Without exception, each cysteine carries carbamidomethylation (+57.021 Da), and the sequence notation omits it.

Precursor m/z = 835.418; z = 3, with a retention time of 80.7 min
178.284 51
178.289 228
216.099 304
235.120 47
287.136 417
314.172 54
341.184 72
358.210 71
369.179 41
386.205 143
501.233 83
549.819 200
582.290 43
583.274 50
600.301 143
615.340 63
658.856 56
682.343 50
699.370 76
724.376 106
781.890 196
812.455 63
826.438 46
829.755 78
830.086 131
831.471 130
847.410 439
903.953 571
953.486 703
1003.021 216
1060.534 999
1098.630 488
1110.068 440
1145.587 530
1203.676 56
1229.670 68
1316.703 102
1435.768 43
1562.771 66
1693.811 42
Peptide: unidentified
Precursor neutral mass: 2503.232 Da

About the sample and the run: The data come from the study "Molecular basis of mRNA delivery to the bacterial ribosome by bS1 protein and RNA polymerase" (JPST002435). Sample source (organism): Escherichia coli. Conditions of this sample: fraction: peptide SEC fraction 7. Protease: trypsin. The spectra come from Orbitrap Fusion Lumos, and fragmentation was by HCD.